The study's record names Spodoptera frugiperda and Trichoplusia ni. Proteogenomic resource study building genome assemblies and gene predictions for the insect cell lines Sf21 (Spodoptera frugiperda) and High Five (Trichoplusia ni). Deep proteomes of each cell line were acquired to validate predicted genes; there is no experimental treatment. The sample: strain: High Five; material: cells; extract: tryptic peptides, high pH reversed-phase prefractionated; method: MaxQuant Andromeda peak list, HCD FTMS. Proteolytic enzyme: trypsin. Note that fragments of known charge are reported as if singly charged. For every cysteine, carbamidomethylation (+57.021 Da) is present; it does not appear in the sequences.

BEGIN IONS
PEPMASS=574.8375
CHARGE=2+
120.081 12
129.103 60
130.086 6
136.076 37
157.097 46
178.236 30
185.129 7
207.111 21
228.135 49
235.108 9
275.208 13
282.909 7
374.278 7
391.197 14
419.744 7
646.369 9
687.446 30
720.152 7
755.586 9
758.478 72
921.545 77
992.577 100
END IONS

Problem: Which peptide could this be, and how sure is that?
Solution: {"[+43.0058]-IAYALAEVKK": "85%"}

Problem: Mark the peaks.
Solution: 129.103 [a1], 130.086 [y1-NH3], 136.076 [imm Y], 157.097 [b1], 185.129 [int AL], 228.135 [b2], 235.108 [int AY], 275.208 [y2], 374.278 [y3], 391.197 [b3], 687.446 [y6], 758.478 [y7], 921.545 [y8], 992.577 [y9]

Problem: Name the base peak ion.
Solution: The peak at m/z 992.577 is assigned to y9, which represents the last 9 residues (AYALAEVKK), charge 1+.

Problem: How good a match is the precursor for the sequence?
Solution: Expected m/z 574.8373; deviation +0.3 ppm.

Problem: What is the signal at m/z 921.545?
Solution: Ion: y8. m/z: 921.545. Corresponds to the last 8 residues (YALAEVKK), charge 1+.